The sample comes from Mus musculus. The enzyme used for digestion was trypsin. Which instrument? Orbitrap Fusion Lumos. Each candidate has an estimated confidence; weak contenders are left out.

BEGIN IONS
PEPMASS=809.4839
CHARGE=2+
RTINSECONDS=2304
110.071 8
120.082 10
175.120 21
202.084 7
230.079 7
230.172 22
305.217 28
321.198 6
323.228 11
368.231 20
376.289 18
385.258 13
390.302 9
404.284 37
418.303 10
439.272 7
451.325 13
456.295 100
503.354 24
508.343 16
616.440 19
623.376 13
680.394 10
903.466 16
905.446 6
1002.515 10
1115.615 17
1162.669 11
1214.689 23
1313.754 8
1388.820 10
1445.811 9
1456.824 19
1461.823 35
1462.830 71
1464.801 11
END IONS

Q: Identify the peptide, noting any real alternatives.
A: (+304.21)-VVLVSSASDAPLR (secure)

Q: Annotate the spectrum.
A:
- y1, 175.120
- intact tag, 305.217
- y3-NH3, 368.231
- a1, 376.289
- y3, 385.258
- b1, 404.284
- y4-NH3, 439.272
- y4, 456.295
- b2, 503.354
- b3, 616.440
- y9, 903.466
- y10, 1002.515
- y11, 1115.615
- b9, 1162.669
- y12, 1214.689

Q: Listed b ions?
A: b1, b2, b3 and b9.

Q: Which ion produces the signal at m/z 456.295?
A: The peak at m/z 456.295 is the ion y4, which here means the last 4 residues (APLR), charge 1+.

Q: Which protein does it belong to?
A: Utrophin (Utrn, E9Q6R7), residues 2206 to 2218.

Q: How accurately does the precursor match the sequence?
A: Theoretical m/z = 809.4784, thus error = +6.8 ppm.